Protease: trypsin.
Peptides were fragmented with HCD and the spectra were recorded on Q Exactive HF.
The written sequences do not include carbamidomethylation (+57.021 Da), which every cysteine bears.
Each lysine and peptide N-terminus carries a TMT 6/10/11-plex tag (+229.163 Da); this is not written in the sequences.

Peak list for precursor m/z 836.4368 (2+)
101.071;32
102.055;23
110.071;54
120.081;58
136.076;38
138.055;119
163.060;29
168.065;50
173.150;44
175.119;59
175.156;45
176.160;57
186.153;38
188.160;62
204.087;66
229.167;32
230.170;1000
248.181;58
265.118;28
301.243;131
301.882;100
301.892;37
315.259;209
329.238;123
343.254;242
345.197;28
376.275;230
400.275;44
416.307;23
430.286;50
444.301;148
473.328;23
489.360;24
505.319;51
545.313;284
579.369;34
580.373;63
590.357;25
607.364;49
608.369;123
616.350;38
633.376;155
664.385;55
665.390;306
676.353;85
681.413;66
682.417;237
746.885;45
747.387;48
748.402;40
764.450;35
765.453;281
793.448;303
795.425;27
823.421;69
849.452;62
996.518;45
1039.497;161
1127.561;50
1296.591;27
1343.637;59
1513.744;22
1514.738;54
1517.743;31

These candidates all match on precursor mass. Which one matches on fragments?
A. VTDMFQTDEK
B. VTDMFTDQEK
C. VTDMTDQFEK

B = VTDMFTDQEK. The counts of b and y ions that match are 12 for A, 15 for B and 10 for C.

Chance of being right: 99%
Peak annotations: {"101.071": "Imm-Q", "102.055": "Imm-E", "120.081": "Imm-F", "230.170": "intact tag", "301.243": "a(1)", "329.238": "b(1)", "376.275": "y(1)", "430.286": "b(2)", "505.319": "y(2)", "545.313": "b(3)", "616.350": "y(3)-17", "633.376": "y(3)", "676.353": "b(4)", "748.402": "y(4)", "795.425": "a(5)", "823.421": "b(5)", "849.452": "y(5)", "996.518": "y(6)", "1039.497": "b(7)", "1127.561": "y(7)", "1296.591": "b(9)", "1343.637": "y(9)"}